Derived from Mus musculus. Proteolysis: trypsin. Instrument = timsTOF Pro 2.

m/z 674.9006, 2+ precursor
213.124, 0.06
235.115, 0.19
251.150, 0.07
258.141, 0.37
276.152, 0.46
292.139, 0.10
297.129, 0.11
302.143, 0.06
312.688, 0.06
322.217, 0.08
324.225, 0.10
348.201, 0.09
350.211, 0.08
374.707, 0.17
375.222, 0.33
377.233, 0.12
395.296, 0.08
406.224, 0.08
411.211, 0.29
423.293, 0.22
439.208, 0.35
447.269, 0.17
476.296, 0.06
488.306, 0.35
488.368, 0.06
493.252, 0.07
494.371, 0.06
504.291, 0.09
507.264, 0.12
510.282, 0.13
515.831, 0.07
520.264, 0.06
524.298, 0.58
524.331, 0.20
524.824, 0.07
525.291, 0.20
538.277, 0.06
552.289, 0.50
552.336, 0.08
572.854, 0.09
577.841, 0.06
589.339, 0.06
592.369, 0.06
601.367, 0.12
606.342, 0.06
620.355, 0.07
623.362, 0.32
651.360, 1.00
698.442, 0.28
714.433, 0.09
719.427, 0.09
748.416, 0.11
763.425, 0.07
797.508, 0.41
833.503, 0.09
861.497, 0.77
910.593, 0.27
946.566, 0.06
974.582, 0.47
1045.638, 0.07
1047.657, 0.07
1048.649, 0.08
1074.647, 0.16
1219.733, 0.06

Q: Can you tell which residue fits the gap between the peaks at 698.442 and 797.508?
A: The gap equals 99.066 and corresponds to valine (V), which has a residue mass of 99.068.

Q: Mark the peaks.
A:
m/z 276.15: y2
m/z 375.22: y3
m/z 488.31: y4
m/z 698.44: y6
m/z 797.51: y7
m/z 910.59: y8
m/z 1047.66: y9
m/z 524.33: y9++
m/z 572.85: y10++
m/z 601.37: y11++
m/z 439.21: b4
m/z 552.29: b5
m/z 651.36: b6
m/z 748.42: b7
m/z 374.71: b7++
m/z 861.50: b8
m/z 974.58: b9
m/z 258.14: y2-H2O
m/z 592.37: y11-H2O++
m/z 411.21: a4
m/z 524.30: a5
m/z 623.36: a6
m/z 833.50: a8
m/z 251.15: internal HL
m/z 292.14: internal GPH
m/z 324.23: internal PIL
m/z 348.20: internal PHL
m/z 423.29: internal LVPI
m/z 447.27: internal PHLV
m/z 552.34: internal PILVE

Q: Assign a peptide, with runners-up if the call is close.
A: FGPHLVPILVEK - confident, 99%

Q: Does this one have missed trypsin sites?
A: No missed cleavages.